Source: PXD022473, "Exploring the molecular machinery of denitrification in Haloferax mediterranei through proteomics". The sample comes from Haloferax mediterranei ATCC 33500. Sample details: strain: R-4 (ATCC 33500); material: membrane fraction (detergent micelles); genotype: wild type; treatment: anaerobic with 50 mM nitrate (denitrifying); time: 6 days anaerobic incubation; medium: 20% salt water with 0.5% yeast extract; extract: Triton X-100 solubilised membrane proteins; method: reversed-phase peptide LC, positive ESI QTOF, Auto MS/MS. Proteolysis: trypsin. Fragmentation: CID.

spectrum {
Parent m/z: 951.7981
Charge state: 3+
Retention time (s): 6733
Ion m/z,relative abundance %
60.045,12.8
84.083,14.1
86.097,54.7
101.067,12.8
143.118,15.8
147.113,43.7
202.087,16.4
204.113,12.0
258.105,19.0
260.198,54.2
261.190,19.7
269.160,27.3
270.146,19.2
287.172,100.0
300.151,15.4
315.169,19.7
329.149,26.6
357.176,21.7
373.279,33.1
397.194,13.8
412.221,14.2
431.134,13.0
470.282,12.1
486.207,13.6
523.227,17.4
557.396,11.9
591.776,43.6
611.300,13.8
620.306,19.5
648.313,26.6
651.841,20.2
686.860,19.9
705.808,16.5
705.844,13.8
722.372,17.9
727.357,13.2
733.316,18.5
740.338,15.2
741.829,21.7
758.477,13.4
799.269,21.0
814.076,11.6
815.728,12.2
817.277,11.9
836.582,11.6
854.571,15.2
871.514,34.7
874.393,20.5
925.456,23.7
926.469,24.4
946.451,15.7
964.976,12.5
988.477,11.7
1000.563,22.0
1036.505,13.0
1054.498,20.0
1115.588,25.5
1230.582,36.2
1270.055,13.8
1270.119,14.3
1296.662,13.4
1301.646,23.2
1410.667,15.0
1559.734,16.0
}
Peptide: GSGLPADDIVEQIDAAADDENAEALLLK - near certain
Modifications: none | Chemical formula: C121H197N31O48 | Backbone bonds with an ion: 14 of 27 | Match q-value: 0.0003 | Source protein: Signal peptide peptidase SppA (sppA, I3R2W6) | Residues: 91-118 | Taxon: Haloferax mediterranei | Order not fixed by the main ion series: G1-L4, A6-V10, Q12-D14, A17-D18, N21-E23, A24-L25
Peak identities: 147.113 = y1+, 260.198 = y2+, 373.279 = y3+, 557.396 = y5+, 871.514 = y8+, 1000.563 = y9+, 1115.588 = y10+, 1301.646 = y12+, 686.860 = y13++, 722.372 = y14++, 964.976 = y18++, 1270.119 = y24++, 315.169 = b4+, 412.221 = b5+, 925.456 = b10+, 1054.498 = b11+, 1410.667 = b14+, 1036.505 = b11-H2O+, 287.172 = a4+, 258.105 = int(DAA), 357.176 = int(VEQ), 611.300 = int(PADDIV), 60.045 = Imm-S, 86.097 = Imm-L/I